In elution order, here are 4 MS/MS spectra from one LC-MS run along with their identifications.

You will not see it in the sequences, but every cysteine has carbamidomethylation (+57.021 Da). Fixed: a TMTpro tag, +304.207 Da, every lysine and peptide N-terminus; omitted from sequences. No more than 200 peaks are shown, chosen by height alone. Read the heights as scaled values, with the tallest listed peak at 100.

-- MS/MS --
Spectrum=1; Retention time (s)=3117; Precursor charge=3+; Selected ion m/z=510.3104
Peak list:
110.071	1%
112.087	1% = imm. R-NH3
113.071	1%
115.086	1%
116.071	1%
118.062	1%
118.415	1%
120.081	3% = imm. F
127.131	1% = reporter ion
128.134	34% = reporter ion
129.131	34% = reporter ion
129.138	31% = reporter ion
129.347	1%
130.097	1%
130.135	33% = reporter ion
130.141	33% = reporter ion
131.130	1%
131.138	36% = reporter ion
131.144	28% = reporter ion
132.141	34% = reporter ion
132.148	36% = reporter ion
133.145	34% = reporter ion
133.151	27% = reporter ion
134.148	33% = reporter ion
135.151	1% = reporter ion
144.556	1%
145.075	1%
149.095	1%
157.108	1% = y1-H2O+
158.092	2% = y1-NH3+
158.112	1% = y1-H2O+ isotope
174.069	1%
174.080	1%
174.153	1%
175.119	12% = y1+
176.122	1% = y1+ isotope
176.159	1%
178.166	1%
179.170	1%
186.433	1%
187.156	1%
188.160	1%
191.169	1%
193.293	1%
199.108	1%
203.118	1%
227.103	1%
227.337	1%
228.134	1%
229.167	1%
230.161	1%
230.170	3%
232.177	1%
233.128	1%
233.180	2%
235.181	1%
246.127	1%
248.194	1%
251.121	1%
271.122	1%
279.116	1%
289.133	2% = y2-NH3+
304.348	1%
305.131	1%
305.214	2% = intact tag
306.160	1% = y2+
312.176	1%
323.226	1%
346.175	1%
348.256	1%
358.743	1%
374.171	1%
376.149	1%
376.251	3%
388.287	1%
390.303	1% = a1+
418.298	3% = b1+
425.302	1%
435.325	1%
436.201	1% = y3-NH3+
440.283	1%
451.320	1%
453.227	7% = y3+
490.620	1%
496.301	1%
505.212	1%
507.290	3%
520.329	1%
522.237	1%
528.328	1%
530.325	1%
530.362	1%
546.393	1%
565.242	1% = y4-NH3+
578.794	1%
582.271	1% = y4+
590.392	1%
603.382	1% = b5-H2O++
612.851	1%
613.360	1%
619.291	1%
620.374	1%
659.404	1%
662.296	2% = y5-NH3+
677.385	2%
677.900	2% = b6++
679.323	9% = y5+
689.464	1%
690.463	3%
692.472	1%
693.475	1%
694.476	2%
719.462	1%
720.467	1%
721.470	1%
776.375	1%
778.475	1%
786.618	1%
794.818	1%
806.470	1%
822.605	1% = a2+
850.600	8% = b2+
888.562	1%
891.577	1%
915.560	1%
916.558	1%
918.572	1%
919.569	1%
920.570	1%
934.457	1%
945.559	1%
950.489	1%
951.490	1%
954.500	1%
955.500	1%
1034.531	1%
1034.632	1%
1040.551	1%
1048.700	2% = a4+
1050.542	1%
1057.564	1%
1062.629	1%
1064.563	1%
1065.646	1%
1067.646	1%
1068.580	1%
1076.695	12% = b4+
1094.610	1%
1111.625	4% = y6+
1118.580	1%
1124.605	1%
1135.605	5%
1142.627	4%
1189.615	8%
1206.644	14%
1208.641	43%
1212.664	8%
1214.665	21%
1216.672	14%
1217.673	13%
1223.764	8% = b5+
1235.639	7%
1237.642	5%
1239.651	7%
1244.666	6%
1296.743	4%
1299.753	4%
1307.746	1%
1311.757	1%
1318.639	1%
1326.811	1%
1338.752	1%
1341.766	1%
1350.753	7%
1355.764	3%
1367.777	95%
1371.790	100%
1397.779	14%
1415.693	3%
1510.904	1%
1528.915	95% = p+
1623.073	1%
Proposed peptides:
1. LKPEFMR (prob. 0.90)
Modifications: only the fixed ones
Precursor error: +0.1 ppm
Stretches of unproven order: none

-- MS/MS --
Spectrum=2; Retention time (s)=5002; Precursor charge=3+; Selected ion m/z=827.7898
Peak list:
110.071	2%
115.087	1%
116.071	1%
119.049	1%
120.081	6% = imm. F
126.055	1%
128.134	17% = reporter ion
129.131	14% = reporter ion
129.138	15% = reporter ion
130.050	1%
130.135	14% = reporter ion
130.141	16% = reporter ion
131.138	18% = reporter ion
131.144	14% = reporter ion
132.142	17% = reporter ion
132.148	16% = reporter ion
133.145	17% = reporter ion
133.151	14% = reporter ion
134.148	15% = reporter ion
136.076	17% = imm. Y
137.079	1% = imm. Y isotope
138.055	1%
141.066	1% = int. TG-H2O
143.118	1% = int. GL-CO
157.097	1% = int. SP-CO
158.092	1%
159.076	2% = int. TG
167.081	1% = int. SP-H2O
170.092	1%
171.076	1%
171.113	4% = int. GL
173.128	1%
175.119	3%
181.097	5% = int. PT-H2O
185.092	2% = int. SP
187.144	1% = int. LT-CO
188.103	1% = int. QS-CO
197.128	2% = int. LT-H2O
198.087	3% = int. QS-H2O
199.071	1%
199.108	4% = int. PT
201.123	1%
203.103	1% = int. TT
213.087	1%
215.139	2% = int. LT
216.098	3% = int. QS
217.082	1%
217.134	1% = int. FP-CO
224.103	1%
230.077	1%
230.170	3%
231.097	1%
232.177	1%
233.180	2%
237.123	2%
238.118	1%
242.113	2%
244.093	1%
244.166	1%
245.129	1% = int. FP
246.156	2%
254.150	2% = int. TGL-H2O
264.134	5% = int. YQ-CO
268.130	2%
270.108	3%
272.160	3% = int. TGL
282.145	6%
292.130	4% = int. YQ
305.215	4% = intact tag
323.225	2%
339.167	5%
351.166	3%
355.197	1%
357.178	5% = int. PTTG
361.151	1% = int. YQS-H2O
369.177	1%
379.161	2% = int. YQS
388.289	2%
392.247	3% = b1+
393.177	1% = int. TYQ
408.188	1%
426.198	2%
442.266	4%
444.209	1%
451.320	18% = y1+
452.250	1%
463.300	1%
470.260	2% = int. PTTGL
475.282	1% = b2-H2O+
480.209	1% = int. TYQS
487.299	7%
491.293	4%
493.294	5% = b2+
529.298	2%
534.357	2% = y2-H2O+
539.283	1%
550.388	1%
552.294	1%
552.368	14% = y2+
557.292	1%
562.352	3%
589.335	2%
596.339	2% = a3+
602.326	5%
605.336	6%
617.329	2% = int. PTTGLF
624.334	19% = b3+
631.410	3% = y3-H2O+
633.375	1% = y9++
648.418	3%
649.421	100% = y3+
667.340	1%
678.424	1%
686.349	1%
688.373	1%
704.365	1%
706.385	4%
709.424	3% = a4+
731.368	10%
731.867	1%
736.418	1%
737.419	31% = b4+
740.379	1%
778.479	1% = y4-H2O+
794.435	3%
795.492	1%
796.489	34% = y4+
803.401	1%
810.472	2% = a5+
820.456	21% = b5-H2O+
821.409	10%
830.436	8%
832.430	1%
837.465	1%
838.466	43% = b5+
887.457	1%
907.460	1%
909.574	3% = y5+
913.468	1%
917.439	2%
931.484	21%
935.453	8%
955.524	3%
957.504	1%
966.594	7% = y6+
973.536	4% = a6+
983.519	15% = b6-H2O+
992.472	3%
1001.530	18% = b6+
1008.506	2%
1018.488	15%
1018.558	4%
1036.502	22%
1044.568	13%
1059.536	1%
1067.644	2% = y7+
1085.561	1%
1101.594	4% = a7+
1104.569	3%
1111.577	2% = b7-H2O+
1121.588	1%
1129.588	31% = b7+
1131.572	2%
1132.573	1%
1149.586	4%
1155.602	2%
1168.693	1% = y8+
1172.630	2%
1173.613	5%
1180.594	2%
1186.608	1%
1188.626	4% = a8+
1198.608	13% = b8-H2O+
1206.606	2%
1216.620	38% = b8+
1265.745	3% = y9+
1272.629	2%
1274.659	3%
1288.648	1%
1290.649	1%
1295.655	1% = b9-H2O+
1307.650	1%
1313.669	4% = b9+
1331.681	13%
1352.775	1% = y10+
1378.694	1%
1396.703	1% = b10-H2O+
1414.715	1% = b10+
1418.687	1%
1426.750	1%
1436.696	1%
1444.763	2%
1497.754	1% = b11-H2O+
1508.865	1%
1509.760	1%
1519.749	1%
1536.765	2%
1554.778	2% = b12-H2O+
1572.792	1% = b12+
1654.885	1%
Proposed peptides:
1. STMLTYQSPTTGLFPTK (prob. 0.99)
Modifications: only the fixed ones
Precursor error: -0.3 ppm
Stretches of unproven order: none
Probable second peptide in the scan: WNTDNTLGTEITVEDQLAR/3 at m/z 827.42, with y1+ at 175.119, y2+ at 246.156, y4+ at 487.299, y5+ at 602.326, b2+ at 605.336, b3+ at 706.385, y6+ at 731.368, b4+ at 821.409, y7+ at 830.436, y8+ at 931.484, b5+ at 935.453, b6+ at 1036.502, y9+ at 1044.568, b7+ at 1149.586, y10+ at 1173.613, b8+ at 1206.606, y11+ at 1274.659, b9+ at 1307.650, y12+ at 1331.681, b10+ at 1436.696, y13+ at 1444.763

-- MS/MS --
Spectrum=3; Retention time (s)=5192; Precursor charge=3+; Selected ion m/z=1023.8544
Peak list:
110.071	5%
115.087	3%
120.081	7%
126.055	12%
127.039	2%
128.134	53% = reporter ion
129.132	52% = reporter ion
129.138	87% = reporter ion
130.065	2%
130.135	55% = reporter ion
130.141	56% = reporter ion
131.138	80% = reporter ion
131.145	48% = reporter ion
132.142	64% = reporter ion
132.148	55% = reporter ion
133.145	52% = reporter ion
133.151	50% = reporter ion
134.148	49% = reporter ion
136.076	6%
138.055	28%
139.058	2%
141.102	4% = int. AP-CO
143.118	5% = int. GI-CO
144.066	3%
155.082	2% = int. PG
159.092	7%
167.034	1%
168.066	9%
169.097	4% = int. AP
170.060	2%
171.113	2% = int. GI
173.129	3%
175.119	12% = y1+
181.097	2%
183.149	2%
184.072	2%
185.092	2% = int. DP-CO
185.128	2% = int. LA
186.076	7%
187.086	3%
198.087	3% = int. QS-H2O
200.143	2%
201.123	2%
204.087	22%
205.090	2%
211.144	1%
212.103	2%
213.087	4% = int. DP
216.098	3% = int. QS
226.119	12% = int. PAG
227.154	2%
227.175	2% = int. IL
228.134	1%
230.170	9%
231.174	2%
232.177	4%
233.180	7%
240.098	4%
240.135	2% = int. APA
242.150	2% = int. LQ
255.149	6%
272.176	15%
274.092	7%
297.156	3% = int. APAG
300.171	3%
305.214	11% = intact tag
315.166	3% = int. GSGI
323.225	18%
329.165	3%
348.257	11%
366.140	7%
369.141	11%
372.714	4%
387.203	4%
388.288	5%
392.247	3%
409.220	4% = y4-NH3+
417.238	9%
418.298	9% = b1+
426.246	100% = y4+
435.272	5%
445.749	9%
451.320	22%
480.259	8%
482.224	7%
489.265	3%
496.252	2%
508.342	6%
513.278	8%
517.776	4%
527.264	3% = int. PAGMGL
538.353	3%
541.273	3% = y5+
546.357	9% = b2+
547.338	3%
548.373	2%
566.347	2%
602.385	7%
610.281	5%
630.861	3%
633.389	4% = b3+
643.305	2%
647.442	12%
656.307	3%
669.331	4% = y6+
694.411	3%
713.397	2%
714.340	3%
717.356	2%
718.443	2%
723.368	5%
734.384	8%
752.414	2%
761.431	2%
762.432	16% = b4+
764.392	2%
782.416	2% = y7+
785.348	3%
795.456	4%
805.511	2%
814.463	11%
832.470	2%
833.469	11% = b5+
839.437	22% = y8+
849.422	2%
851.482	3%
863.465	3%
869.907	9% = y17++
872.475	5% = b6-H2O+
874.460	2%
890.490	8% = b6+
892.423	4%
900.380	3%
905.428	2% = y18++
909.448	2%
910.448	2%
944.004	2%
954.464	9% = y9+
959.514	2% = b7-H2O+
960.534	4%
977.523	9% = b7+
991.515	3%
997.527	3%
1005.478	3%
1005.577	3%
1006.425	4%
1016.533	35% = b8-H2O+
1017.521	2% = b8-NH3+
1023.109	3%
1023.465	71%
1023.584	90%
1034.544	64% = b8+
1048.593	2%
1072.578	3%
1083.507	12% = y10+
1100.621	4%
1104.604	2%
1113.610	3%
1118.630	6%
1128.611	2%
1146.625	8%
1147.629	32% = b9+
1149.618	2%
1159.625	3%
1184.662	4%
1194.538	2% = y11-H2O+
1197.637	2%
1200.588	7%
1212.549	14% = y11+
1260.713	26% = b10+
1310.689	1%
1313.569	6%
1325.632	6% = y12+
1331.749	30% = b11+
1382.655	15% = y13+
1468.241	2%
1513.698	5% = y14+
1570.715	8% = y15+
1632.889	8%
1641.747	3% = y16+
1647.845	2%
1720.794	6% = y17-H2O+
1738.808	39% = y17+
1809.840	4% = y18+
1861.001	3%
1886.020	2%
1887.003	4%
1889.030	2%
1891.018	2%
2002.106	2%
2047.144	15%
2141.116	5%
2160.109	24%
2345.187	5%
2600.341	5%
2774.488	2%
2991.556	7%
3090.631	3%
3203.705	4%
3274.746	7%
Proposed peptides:
1. LQSEAGSGILAPAGMGLEEDGLQDPGPR (prob. 0.99)
Modifications: only the fixed ones
Precursor error: +0.1 ppm
Stretches of unproven order: P25-P27

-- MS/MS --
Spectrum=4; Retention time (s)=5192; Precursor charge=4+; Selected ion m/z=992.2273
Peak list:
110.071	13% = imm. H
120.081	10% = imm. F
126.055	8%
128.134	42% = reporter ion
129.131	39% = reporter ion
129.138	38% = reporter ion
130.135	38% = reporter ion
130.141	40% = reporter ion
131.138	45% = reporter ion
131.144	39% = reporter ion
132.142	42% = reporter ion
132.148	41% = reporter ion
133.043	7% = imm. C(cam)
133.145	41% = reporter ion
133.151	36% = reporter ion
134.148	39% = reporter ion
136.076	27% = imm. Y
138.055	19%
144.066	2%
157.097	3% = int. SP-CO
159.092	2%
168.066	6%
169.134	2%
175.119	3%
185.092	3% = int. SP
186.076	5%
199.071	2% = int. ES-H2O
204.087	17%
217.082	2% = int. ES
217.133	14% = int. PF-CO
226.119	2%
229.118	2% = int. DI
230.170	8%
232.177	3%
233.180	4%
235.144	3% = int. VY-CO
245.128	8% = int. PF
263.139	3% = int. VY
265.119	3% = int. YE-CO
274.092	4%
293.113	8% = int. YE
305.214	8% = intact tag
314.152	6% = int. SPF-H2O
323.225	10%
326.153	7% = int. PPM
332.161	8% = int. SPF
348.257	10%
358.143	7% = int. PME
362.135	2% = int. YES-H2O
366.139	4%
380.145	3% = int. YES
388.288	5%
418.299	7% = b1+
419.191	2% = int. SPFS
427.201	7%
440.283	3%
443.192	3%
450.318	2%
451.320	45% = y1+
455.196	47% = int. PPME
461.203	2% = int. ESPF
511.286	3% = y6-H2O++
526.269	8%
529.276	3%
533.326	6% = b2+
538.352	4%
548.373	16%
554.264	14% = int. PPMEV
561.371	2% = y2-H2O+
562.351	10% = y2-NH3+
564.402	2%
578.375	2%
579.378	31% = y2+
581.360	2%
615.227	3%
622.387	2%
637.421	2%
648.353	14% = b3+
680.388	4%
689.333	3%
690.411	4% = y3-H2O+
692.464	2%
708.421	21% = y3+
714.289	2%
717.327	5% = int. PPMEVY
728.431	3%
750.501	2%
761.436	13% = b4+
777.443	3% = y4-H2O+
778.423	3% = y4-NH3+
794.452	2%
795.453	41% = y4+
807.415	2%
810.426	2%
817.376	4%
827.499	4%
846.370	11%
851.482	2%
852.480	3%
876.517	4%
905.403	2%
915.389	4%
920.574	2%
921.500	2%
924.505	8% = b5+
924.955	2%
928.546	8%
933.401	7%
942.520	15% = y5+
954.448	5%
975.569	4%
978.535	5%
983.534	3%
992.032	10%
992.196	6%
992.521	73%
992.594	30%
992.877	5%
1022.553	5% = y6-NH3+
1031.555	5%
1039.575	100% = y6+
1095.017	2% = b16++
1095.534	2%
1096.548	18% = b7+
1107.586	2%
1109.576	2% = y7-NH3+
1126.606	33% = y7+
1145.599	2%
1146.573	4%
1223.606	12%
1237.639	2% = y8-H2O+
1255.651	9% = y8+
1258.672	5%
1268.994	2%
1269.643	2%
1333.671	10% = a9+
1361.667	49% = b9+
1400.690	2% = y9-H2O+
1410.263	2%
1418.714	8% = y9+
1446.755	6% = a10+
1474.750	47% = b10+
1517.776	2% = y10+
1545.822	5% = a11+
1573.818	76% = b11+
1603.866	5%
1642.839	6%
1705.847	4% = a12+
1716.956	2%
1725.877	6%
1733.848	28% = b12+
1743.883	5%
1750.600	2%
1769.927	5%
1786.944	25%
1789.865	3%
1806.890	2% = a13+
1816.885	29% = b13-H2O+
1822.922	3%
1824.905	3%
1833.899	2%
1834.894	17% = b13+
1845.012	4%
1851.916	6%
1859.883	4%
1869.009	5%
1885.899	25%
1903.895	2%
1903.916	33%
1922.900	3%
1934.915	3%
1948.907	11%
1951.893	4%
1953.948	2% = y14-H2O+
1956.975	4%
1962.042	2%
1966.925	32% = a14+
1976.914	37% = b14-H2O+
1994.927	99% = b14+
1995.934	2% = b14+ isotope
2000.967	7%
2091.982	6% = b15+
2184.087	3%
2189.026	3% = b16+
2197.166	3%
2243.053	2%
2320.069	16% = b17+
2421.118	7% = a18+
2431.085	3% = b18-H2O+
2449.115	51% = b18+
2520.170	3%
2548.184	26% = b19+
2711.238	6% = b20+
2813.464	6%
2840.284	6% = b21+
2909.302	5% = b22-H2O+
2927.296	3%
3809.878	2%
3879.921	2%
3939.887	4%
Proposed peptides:
1. IDDIYGDQHLVCTCPPMEVYESPFSEQK (prob. 0.99)
Modifications: only the fixed ones
Precursor error: -0.4 ppm
Stretches of unproven order: G6-D7, Q8-H9

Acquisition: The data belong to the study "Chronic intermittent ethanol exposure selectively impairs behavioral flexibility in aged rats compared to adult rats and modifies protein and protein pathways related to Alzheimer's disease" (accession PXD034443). Sample from Rattus norvegicus. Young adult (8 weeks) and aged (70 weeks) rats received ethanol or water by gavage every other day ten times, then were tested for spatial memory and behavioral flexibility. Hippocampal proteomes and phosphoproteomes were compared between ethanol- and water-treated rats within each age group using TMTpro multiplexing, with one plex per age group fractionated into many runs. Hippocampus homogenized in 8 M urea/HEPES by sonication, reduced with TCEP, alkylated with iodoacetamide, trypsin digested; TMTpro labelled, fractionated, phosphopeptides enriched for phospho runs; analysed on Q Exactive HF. The sample: material: hippocampus; time: aged (70 weeks old at start); tmt mix: ethanol gavage and water gavage rats; fraction: 18. The proteins had been digested by trypsin. Mass spectrometer used: Q Exactive HF.